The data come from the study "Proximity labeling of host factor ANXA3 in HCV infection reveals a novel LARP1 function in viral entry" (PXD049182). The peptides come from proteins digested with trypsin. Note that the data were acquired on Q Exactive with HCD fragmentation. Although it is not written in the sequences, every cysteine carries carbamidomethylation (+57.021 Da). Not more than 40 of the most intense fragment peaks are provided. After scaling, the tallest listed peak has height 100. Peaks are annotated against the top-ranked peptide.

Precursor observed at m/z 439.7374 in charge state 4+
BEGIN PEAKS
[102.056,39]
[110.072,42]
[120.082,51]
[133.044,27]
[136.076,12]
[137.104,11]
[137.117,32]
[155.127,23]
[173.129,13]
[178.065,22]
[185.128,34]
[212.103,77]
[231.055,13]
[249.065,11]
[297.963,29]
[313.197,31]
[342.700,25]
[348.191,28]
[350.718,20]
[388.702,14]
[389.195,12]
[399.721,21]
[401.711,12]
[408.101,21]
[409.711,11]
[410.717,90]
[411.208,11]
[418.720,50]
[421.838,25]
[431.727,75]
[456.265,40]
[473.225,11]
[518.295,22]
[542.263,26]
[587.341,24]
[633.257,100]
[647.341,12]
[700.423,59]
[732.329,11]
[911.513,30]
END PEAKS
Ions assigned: {"633.257": "y5+", "700.423": "b6+", "110.072": "imm H", "456.265": "b8++", "102.056": "imm E", "137.117": "y1-H2O+", "313.197": "y3+", "911.513": "b8+", "133.044": "imm C(cam)", "587.341": "b5+", "155.127": "y1+", "408.101": "int(CCS)", "350.718": "b6++", "732.329": "y6+", "473.225": "y4+"}
First choice: K(+8)AHEILPNLVCCSAK(+8)
Estimated probability: 0.99
Also possible: n/a
PTMs: a heavy SILAC label on K1 and a heavy SILAC label on K15
Calculated monoisotopic mass: 1754.9142 Da
Matched intensity: 42%
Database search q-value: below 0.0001
From protein: T-complex protein 1 subunit theta (CCT8, P50990)
Location: 138-152
Neutral mass: 1754.920 Da
Order not shown by the fragments: K1-I5, P7-N8, S13-A14